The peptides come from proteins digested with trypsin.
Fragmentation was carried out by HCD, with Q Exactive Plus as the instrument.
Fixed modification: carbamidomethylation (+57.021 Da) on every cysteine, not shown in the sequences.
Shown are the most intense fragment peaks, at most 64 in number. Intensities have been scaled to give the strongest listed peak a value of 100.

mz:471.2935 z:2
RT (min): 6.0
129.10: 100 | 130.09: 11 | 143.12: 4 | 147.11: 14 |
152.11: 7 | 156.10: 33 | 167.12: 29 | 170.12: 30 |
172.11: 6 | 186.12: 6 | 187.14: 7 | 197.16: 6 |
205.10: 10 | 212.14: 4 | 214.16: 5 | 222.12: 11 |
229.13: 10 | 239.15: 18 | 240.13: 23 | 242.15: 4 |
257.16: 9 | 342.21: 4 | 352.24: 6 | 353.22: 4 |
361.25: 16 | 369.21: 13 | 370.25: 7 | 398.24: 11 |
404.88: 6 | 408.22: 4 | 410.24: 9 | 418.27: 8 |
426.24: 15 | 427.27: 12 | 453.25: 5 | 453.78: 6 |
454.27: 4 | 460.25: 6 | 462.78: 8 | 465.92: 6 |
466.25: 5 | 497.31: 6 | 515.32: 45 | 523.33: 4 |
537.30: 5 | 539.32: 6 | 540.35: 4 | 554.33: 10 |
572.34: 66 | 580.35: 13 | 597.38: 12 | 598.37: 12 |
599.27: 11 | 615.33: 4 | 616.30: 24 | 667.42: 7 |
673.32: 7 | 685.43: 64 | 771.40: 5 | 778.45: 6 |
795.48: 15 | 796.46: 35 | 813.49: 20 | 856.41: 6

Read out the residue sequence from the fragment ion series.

Precursor neutral mass is 940.572 Da (m/z 471.2935, charge state 2+).

y series (read from the C-terminus; start 19.018, water plus a proton):
y1 147.11: +128.09 = K
y? 361.25: +214.14 = a mass that would fit L/I + T
y? 418.27: +57.02 = G
y? 515.32: +97.05 = P
y? 572.34: +57.02 = G
y? 685.43: +113.09 = L/I
y? 813.49: +128.06 = Q
Delta (MH+ - last y): 128.09 = K

The b-ion series, read from the N-terminus, with a start of 1.007 (one proton):
b2 257.16: +256.15 = a mass that would fit K + Q
b3 370.25: +113.09 = L/I
b4 427.27: +57.02 = G
b? 795.48: +368.21 = a stretch of undetermined residues
(MH+ - H2O) less the final b ion: 128.09 = K

What the steps support is KQLGPG[gap 214.14]K; they leave the rest open. Mass does not tell L from I, so L stands for either.

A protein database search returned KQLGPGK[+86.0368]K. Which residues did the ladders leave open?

214.14: K[+86.0368], 214.132 by calculation
Calculated mass 940.571 Da; observed 940.572 Da.

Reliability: 0.90
Ions assigned: 147.11 = y1; 361.25 = y2; 418.27 = y3; 515.32 = y4; 572.34 = y5; 685.43 = y6; 813.49 = y7; 257.16 = b2; 370.25 = b3; 427.27 = b4; 795.48 = b7; 398.24 = b7^2; 129.10 = y1-H2O; 130.09 = y1-NH3; 497.31 = y4-H2O; 796.46 = y7-NH3; 239.15 = b2-H2O; 240.13 = b2-NH3; 352.24 = b3-H2O; 353.22 = b3-NH3; 410.24 = b4-NH3; 778.45 = b7-NH3; 462.78 = precursor-NH3^2; 214.16 = internal QL-CO; 242.15 = internal QL; 369.21 = internal PGK[+86.0368]; 426.24 = internal GPGK[+86.0368]